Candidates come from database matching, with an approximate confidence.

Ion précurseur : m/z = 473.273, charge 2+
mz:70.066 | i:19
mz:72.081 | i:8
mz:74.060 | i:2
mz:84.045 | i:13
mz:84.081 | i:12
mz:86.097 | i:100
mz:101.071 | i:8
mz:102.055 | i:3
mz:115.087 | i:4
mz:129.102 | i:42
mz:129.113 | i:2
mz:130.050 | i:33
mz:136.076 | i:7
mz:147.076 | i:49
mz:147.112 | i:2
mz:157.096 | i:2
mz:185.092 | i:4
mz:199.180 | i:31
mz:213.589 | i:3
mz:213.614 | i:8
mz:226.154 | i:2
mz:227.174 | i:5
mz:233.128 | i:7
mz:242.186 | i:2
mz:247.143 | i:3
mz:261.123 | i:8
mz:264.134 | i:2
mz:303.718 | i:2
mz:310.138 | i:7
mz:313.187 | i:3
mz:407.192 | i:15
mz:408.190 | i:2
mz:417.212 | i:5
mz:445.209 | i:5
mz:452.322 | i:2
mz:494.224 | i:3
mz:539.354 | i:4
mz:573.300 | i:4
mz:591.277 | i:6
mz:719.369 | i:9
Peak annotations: immonium P 70.066 | immonium Q-NH3 84.045 | immonium K-NH3 84.081 | immonium L/I 86.097 | immonium Q 101.071 | y1-NH3 130.050 | immonium Y 136.076 | y1 147.076 | int PS-CO 157.096 | int PS 185.092 | a2 199.180 | int KP 226.154 | b2 227.174 | int PY-CO 233.128 | int LK 242.186 | int PY 261.123 | y2 310.138 | int KPS 313.187 | y3 407.192 | int PSPY 445.209 | b4 452.322 | y4 494.224 | b5 539.354 | y5 591.277 | y6 719.369
Peptide: LLKPSPYQ
Estimated probability: 99%
Monoisotopic mass: 944.5331 Da
Bond coverage: 6 of 7
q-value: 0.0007
Protein: Threonine dehydrogenase or Mannitol dehydrogenase (Mdh) (FTRO_0013510, A0A3F3GZ18)
Residues: 157-164
Organism: Fructobacillus tropaeoli
Neutral mass: 944.531 Da
Peptide ends: one end was not made by the enzyme

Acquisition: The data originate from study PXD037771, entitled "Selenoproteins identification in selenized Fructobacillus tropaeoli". The origin of the sample is Fructobacillus tropaeoli. The sample: strain: CRL 2034; material: cell-free extract; medium: MRSf; time: 24 h growth; extract: size-exclusion chromatography selenium peak fraction, trypsin digest. Enzyme used for proteolysis: trypsin. Instrument and fragmentation method: Q Exactive HF, HCD.